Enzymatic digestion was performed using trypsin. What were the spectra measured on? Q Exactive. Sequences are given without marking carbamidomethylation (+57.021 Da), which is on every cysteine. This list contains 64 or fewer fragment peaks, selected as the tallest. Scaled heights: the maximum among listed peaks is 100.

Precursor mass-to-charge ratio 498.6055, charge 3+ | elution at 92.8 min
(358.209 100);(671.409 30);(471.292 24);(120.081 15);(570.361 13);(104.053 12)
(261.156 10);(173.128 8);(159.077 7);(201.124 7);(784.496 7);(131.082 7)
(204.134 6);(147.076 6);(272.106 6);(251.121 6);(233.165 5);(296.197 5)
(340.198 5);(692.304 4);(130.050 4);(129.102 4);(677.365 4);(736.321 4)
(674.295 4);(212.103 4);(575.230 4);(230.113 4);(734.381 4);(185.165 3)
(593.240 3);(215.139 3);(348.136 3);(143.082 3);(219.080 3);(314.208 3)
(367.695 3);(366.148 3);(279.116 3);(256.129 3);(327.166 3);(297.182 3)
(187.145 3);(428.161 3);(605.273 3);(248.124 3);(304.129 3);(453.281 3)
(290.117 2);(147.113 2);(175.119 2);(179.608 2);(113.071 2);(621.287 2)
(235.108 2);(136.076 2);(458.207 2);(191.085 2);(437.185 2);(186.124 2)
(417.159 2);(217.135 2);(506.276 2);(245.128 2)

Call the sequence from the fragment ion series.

From precursor m/z 498.6055 and charge 3+, the neutral mass comes to 1492.795 Da.

y ladder, starting at 19.018 for water plus a proton, read from the C-terminus:
y1 147.113: +128.095 = K
y2 204.134: +57.021 = G
y3 261.156: +57.022 = G
y4 358.209: +97.053 = P
y5 471.292: +113.083 = L/I
y6 570.361: +99.069 = V
y7 671.409: +101.048 = T
y8 784.496: +113.087 = L/I
Intact peptide (MH+) less the final y ion: 709.31 = a gap (residues unknown)

From a start of one proton (1.007), the b ions read from the N-terminal end:
b2 159.077: +158.070 = a gap consistent with A + S, or G + T
b3 290.117: +131.040 = M
b4 437.185: +147.068 = F

Joining the ladders at b 437.185 and y 784.496: 273.13 = a gap consistent with C(+57.02) + L/I, or S + W

These singly charged ions give only part of the sequence: <gap 158.070>MF<gap 273.13>LTVLPGGK. L stands for leucine or isoleucine, which have the same mass.

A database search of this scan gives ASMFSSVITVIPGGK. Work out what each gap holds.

Gap 158.070 -> AS (158.069)
Gap 273.13 -> SSV (273.132)
The whole peptide comes to 1492.796 Da, against 1492.795 measured.

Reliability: 99%
Fragment assignments: 358.209 y4, 671.409 y7, 471.292 y5, 120.081 F immonium, 570.361 y6, 104.053 M immonium, 261.156 y3, 173.128 TV-CO internal, 159.077 b2, 201.124 TV internal, 784.496 y8, 131.082 y3^2, 204.134 y2, 272.106 b3-H2O, 251.121 MF-CO internal, 296.197 VIT-H2O internal, 340.198 y4-H2O, 692.304 b7-H2O, 129.102 y1-H2O, 212.103 PGG internal, 593.240 b6-H2O, 215.139 IT internal, 348.136 SMF-H2O internal, 219.080 SM internal, 314.208 VIT internal, 366.148 SMF internal, 279.116 MF internal, 187.145 IT-CO internal, 290.117 b3, 147.113 y1, 179.608 y4^2, 235.108 FS internal, 191.085 SM-CO internal, 437.185 b4, 186.124 y2-H2O